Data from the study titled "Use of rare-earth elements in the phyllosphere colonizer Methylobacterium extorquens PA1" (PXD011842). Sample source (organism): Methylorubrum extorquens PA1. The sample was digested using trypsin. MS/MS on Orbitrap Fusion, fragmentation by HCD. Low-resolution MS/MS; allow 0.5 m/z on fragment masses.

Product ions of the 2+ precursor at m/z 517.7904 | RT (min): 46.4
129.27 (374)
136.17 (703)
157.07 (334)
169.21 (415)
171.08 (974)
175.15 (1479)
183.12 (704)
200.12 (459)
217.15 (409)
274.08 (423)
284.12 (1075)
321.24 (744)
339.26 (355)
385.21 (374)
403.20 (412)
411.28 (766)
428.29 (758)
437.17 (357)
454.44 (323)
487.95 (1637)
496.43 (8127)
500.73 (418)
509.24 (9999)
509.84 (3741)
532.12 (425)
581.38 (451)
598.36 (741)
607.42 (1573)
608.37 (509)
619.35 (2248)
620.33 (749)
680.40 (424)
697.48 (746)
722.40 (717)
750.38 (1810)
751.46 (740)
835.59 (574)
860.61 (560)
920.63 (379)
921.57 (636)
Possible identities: {"[Carbamyl]-RLDAVVYR": 0.80}
Neutral mass: 1033.566 Da
Fragment matches:
mz,ion
136.17,immonium Y
157.07,y1-H2O
175.15,y1
200.12,b1
321.24,y2-NH3
411.28,b3-NH3
428.29,b3
437.17,y3
509.24,prec-H2O++
581.38,b5-NH3
598.36,b5
607.42,y5
608.37,y5 13C
680.40,b6-NH3
697.48,b6
722.40,y6
835.59,y7
860.61,b7